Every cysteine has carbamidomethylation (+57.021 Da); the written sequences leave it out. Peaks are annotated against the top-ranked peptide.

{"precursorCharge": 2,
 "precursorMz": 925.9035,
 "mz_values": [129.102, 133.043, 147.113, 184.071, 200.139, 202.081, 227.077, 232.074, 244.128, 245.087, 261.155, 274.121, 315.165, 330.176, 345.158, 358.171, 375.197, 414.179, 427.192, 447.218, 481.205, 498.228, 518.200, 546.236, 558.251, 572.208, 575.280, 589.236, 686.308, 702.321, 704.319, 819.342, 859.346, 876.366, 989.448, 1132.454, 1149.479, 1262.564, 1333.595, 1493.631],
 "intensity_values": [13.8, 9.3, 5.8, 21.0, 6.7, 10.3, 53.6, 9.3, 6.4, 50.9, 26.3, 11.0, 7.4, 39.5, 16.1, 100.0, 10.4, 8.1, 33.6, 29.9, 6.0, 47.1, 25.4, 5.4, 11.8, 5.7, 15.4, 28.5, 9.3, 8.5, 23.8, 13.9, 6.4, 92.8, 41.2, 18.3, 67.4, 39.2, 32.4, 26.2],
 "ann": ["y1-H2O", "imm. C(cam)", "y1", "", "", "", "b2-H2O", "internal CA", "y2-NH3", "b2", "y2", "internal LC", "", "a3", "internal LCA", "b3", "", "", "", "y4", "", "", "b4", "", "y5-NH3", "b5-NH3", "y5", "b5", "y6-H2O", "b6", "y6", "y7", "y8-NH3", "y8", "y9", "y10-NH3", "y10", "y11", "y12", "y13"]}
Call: [Carbamyl]-SNLCALCIGDEQGENK
Probability correct: 90%
Close rivals: none found
Theoretical neutral mass: 1849.7935 Da
Mass error: -0.5 ppm
Backbone bonds with an ion: 13 of 15
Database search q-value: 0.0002
Protein's organism: Homo sapiens
Stretches of unproven order: S1-N2, G13-E14

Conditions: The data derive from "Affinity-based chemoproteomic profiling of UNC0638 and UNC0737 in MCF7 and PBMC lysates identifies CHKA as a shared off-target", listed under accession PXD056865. The sample under study is from Homo sapiens. Affinity-based chemoproteomics was used to find protein targets of the G9a/GLP inhibitor UNC0638 and its inactive control UNC0737. A biotinylated UNC0638 analogue on streptavidin beads enriched binders from MCF7 or PBMC lysates pre-incubated with DMSO, UNC0638 or UNC0737 as competitors. The sample: strain: peripheral blood mononuclear cells; material: whole cell lysate; extract: affinity pull-down on immobilised UNC0965 (biotinylated UNC0638). Digested with trypsin. Analysis was carried out on Q Exactive. Processing: isotope clusters collapsed and converted to charge 1; other peaks left as measured.